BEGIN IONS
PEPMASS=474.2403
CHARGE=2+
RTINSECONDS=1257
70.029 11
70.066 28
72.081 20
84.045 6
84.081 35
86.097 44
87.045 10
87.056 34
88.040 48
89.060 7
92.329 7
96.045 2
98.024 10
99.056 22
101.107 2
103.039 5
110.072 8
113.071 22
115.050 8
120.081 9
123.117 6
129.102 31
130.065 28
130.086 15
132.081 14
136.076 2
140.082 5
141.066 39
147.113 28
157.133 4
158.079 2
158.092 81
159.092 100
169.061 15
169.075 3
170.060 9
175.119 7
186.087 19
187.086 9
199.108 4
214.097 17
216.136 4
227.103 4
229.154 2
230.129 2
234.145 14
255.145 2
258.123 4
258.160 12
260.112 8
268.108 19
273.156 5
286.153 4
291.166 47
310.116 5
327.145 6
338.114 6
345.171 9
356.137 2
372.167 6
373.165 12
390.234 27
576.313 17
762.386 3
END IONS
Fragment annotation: 72.081 (Imm-V), 84.081 (Imm-K-NH3), 87.056 (a1), 101.107 (Imm-K), 129.102 (y1-H2O), 130.086 (y1-NH3), 147.113 (y1), 158.092 (a2), 159.092 (Imm-W), 169.061 (b2-NH3), 186.087 (b2), 216.136 (y2-H2O), 230.129 (internal AW-CO), 234.145 (y2), 258.123 (internal AW), 258.160 (internal WV-CO), 273.156 (y3-H2O), 286.153 (internal WV), 291.166 (y3), 345.171 (internal WW-CO), 372.167 (b3), 373.165 (internal WW), 390.234 (y4), 576.313 (y5), 762.386 (y6)
Best hit: NAWWVGSK (99%)
Elemental formula: C45H62N12O11
Monoisotopic mass: 946.4661 Da
Mass error: -0.1 ppm
Matched intensity: 55%
Bond coverage: 6 of 7
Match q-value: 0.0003
Measured neutral mass: 946.466 Da
Order not fixed by the main ion series: N1-A2

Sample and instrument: Protease for the digest: trypsin. The experiment used HCD for fragmentation.